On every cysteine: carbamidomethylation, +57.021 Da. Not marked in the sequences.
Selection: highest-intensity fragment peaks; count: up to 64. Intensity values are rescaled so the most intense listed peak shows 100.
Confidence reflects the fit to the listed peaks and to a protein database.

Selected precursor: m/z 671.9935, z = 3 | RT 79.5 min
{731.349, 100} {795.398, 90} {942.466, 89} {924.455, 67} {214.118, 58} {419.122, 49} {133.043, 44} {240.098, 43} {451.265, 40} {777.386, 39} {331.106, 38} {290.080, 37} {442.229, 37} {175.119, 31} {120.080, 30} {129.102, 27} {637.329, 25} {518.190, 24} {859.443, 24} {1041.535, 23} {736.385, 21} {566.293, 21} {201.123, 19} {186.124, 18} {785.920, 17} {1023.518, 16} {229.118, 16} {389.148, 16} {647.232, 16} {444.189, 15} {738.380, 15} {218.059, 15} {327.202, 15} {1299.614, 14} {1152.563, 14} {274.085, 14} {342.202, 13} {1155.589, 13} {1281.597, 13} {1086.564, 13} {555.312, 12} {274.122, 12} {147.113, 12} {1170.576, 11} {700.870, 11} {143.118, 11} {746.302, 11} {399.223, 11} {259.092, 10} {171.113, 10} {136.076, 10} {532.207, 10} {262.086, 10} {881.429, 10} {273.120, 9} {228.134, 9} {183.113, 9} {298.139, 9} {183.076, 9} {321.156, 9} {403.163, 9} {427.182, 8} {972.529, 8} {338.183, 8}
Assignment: (carb)-GLLDLCEEVFGTADLYR, very strong
Theoretical neutral mass: 2012.9513 Da
Error: +3.6 ppm
Share of listed intensity explained: 66%
Protein match: DnaJ homolog subfamily C member 9 (DNAJC9, Q8WXX5)
Taxon: Homo sapiens
Order not shown by the fragments: G1-L2
Interpreted peaks: Imm-F = 120.080 | Imm-C(cam) = 133.043 | Imm-Y = 136.076 | y1 = 175.119 | a2 = 186.124 | internal-LD-CO = 201.123 | b2 = 214.118 | internal-LD = 229.118 | internal-EE = 259.092 | internal-CE-CO = 262.086 | internal-LC = 274.122 | internal-CE = 290.080 | y2-NH3 = 321.156 | b3 = 327.202 | y2 = 338.183 | internal-LLD = 342.202 | internal-DLC = 389.148 | internal-LCE = 403.163 | internal-CEE = 419.122 | b4 = 442.229 | y3 = 451.265 | internal-DLCE = 518.190 | internal-LCEE = 532.207 | b5 = 555.312 | y4 = 566.293 | y5 = 637.329 | y6 = 738.380 | y7-H2O = 777.386 | y7 = 795.398 | y8-H2O = 924.455 | y8 = 942.466 | y9-H2O = 1023.518 | y9 = 1041.535 | y10-H2O = 1152.563 | y10 = 1170.576 | y11-H2O = 1281.597 | y11 = 1299.614

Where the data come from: The sample was obtained from Homo sapiens. Experimental condition: clinical group: histologically normal; time: fetal; material: testis; extract: basic reversed-phase peptide fractionation; method: basic reversed-phase fractionation, LTQ Orbitrap Elite; fraction: 27. The protease used was trypsin. Fragmentation used: HCD.